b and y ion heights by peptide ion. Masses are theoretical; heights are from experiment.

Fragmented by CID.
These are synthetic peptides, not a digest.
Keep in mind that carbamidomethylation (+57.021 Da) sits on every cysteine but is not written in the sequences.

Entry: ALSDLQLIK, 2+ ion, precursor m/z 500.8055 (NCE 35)
147.113	4	y1
185.128	19	b2
260.197	5	y2
272.160	3	b3
373.281	5	y3
387.187	3	b4
408.745	4	y7++
465.287	5	y8++
614.424	4	y5
628.330	4	b6
729.451	7	y6
741.414	7	b7
816.483	100	y7
854.498	23	b8

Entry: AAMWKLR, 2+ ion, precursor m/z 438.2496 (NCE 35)
143.081	3	b2
175.119	6	y1
274.122	4	b3
288.203	15	y2
301.692	6	y4++
367.213	100	y5++
402.731	36	y6++
416.298	34	y3
460.201	5	b4
602.377	59	y4
701.380	5	b6
733.418	26	y5

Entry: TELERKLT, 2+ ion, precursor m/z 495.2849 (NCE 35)
231.098	20	b2
233.150	2	y2
344.182	5	b3
361.245	1	y3
379.214	5	b6++
380.240	28	y6++
435.756	100	b7++
444.761	16	y7++
473.224	11	b4
517.346	14	y4
629.325	4	b5
646.388	11	y5
757.420	24	b6
759.472	19	y6

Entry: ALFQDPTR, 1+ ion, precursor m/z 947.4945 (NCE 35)
332.197	1	b3
373.219	100	y3
460.255	1	b4
488.246	2	y4
575.282	5	b5
616.305	3	y5
763.373	6	y6
773.383	2	b7
876.457	1	y7

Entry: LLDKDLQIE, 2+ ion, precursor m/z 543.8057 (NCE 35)
227.175	23	b2
261.145	46	y2
342.202	6	b3
373.208	1	y6++
389.203	9	y3
413.737	18	b7++
430.722	3	y7++
470.297	73	b4
487.264	5	y8++
502.287	4	y4
585.324	4	b5
617.314	4	y5
698.408	16	b6
745.409	5	y6
826.467	100	b7
860.436	68	y7
939.551	53	b8
973.520	4	y8

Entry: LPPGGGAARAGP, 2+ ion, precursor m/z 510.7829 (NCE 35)
211.144	14	b2
308.197	1	b3
365.218	1	b4
400.230	1	y4
405.714	53	y10++
422.240	2	b5
453.251	4	b11++
454.241	100	y11++
471.267	3	y5
479.261	1	b6
542.305	1	y6
550.298	1	b7
599.326	2	y7
656.347	3	y8
713.369	5	y9
810.422	86	y10

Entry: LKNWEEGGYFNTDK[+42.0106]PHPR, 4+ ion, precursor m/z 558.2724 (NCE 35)
175.119	1	y1
226.134	1	y5+++
242.186	5	b2
271.658	1	b4++
272.172	5	y2
298.159	2	y7+++
336.179	4	b5++
338.698	12	y5++
356.229	2	b3
385.196	20	y9+++
396.212	10	y6++
400.701	13	b6++
409.231	2	y3
429.211	9	b7++
439.551	20	y10+++
446.735	15	y7++
457.722	7	b8++
458.558	4	y11+++
477.565	8	y12+++
503.757	63	y8++
506.283	9	y4
520.579	11	y13+++
539.254	34	b9++
542.309	11	b4
563.594	1	y14+++
575.602	1	b14+++
577.291	100	y9++
607.953	1	b15+++
612.788	18	b10++
625.620	4	y15+++
653.639	3	b16+++
658.823	17	y10++
663.634	17	y16+++
669.809	3	b11++
671.351	11	b5
676.389	5	y5
685.990	3	b17+++
687.333	19	y11++
706.333	14	y17+++
715.844	42	y12++
720.333	3	b12++
777.847	4	b13++
780.365	12	y13++
791.416	2	y6
800.394	10	b6
844.887	5	y14++
857.415	4	b7
914.437	11	b8
1077.500	10	b9
1224.568	1	b10

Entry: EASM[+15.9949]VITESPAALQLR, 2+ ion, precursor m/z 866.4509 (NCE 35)
288.119	5	b3
416.262	17	y3
435.154	3	b4
529.346	24	y4
534.223	12	b5
600.383	12	y5
647.307	19	b6
649.377	2	y12++
671.420	3	y6
748.355	7	b7
766.411	7	y14++
768.473	90	y7
855.505	77	y8
877.397	5	b8
964.429	19	b9
984.547	35	y9
1085.595	100	y10
1132.519	3	b11
1198.679	44	y11
1203.556	8	b12
1297.747	8	y12
1316.640	7	b13
1444.699	4	b14
1557.783	2	b15

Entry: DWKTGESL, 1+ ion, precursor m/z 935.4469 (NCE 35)
302.114	4	b2
430.208	5	b3
506.246	8	y5
531.256	15	b4
588.278	7	b5
634.341	32	y6
717.320	44	b6
804.352	22	b7
820.420	100	y7

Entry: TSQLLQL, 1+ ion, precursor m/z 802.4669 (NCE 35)
260.160	2	y2
317.146	8	b3
373.245	5	y3
430.230	22	b4
486.329	5	y4
543.314	98	b5
614.387	13	y5
671.372	100	b6

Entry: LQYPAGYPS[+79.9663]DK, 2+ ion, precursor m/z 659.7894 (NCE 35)
242.150	50	b2
262.140	3	y2
345.131	2	y5++
373.641	2	y6++
405.213	68	b3
409.160	39	y7++
429.138	21	y3
457.686	6	y8++
502.266	3	b4
526.191	49	y4
539.218	16	y9++
573.303	13	b5
603.247	45	y10++
630.325	8	b6
689.254	3	y5
746.276	14	y6
793.388	45	b7
817.313	20	y7
890.441	5	b8
914.366	100	y8
1057.439	19	b9
1077.429	42	y9
1172.466	8	b10